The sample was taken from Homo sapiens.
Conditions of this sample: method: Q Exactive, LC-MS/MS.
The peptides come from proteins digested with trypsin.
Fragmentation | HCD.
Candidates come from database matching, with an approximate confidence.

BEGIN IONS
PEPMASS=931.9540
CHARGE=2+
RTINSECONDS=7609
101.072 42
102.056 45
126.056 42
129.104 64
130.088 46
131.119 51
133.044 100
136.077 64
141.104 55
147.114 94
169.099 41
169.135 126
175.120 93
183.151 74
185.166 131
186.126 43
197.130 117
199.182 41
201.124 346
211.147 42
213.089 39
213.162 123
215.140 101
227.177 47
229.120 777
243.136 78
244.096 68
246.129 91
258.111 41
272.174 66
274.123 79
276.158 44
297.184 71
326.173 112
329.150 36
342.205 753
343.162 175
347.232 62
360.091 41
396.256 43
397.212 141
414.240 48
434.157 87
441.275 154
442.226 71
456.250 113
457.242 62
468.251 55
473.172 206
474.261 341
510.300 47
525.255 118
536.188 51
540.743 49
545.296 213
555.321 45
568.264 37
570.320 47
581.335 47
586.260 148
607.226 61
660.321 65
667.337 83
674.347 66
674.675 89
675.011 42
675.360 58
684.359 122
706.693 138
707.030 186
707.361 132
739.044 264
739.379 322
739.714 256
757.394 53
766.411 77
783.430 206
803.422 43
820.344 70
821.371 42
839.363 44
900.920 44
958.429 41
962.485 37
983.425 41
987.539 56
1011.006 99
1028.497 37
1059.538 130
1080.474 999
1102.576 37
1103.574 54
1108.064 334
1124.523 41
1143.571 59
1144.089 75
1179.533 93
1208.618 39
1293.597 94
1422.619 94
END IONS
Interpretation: DLLVENVPYC(+57.02)DAPTQ(+0.98)K
Confidence: firm, 99%
Theoretical neutral mass: 1861.8768 Da
Error: +8.9 ppm
Explained intensity: 55%
Backbone bonds with an ion: 13 of 15
Taxon: Homo sapiens
Measured neutral mass: 1861.893 Da
Explained peaks:
- y1, 147.114
- y2, 276.158
- y4, 474.261
- y5, 545.296
- y6, 660.321
- y7, 820.344
- y8, 983.425
- y9, 1080.474
- y9++, 540.743
- y10, 1179.533
- y11, 1293.597
- y12, 1422.619
- b2, 229.120
- b3, 342.205
- b4, 441.275
- b5, 570.320
- b6, 684.359
- b7, 783.430
- y1-H2O, 129.104
- y1-NH3, 130.088
- y4-H2O, 456.250
- b6-NH3, 667.337
- b7-NH3, 766.411
- a2, 201.124
- internal AP-CO, 141.104
- internal AP, 169.099
- internal VP-CO, 169.135
- internal LV-CO, 185.166
- internal VP, 197.130
- internal LL-CO, 199.182
- internal LV, 213.162
- internal LL, 227.177
- internal EN, 244.096
- internal VEN, 343.162
- internal PYC(+57.02)D, 536.188
- internal PYC(+57.02)DA, 607.226
- imm E, 102.056
- imm C(cam), 133.044
- imm Y, 136.077